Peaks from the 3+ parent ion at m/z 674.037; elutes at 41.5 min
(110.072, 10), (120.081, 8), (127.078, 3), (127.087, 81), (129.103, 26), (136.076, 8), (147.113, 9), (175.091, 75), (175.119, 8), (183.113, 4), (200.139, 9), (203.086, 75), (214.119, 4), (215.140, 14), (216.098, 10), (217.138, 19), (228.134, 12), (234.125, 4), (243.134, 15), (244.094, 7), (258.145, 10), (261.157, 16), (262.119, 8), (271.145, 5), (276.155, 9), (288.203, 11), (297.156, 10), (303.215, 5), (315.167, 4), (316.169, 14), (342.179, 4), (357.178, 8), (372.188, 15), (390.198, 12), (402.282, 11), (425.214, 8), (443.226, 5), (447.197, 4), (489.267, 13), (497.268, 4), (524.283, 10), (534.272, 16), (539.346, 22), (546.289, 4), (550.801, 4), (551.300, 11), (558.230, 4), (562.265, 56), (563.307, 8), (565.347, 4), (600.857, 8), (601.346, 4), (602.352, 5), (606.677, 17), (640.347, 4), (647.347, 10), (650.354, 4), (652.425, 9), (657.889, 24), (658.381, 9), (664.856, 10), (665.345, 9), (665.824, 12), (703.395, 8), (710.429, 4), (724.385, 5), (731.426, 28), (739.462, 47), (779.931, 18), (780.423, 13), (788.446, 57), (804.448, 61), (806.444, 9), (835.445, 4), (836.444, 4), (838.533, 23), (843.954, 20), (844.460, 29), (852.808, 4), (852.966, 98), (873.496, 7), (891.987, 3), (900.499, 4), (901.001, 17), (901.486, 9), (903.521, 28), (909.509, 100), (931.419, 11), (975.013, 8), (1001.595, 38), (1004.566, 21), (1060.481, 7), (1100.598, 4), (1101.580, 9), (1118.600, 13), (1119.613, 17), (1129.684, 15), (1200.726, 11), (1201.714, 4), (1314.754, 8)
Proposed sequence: AMIENFNAKYVSLHVRK (99%)
Formula: C91H146N26O24S; Calculated mass: 2019.0724 Da; Matched intensity: 58%; Precursor neutral mass: 2019.089 Da; Order not fixed by the main ion series: none
Assignments:
147.113  y1 +K
303.215  y2 +R
402.282  y3 +V
539.346  y4 +H
652.425  y5 +L
739.462  y6 +S
838.533  y7 +V
1001.595  y8 +Y
1129.684  y9 +K
565.347  y9^2
1200.726  y10 +A
600.857  y10^2
1314.754  y11 +N
657.889  y11^2
731.426  y12^2 +F
788.446  y13^2 +N
852.966  y14^2 +E
909.509  y15^2 +I
606.677  y15^3
975.013  y16^2 +M
650.354  y16^3
203.086  b2 +AM
316.169  b3 +I
129.103  y1-H2O
779.931  y13-NH3^2
843.954  y14-H2O^2
844.460  y14-NH3^2
900.499  y15-H2O^2
901.001  y15-NH3^2
175.091  a2
200.139  AK internal
215.140  IE-CO internal
216.098  EN-CO internal
234.125  NF-CO internal
243.134  IE internal
244.094  EN internal
262.119  NF internal
357.178  IEN internal
447.197  NFNA internal
110.072  H immonium
120.081  F immonium
136.076  Y immonium

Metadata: The sample was obtained from Homo sapiens. Digestion of the proteins employed trypsin. Fragmentation | HCD.